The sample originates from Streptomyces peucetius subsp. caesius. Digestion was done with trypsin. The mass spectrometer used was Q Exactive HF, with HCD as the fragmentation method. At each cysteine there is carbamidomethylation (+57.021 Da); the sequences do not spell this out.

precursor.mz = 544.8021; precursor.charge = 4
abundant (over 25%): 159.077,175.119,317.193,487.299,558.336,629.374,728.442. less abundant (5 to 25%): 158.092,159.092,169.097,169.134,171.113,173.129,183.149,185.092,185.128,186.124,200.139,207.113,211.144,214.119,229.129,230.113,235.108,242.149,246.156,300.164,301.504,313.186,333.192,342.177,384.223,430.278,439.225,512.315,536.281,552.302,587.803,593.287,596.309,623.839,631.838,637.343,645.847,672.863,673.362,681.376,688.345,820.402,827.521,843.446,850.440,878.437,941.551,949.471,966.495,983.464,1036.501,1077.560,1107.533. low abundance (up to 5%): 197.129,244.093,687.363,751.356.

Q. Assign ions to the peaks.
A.
y1: 175.119
y2: 246.156
y3: 317.193
y4: 430.278
y5: 487.299
y6: 558.336
y7: 629.374
y8: 728.442
y10: 941.551
b2: 159.077
b3: 230.113
b7: 751.356
b9: 1036.501
b10: 1107.533
y1-NH3: 158.092
y2-NH3: 229.129
y3-NH3: 300.164
int. VA: 171.113
int. LA: 185.128
int. NV-CO: 186.124
int. AK: 200.139
int. AY-CO: 207.113
int. NV: 214.119
int. AY: 235.108
int. VAA: 242.149
int. NVV: 313.186
int. NVVA: 384.223
imm W: 159.092

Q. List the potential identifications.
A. SAAYAMRWVAKNVVAAGLAAR, probability 0.99

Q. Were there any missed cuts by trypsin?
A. 2 altogether: after R7 and K11.

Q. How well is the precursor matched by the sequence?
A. We calculate m/z 544.8007, so the error is +2.7 ppm.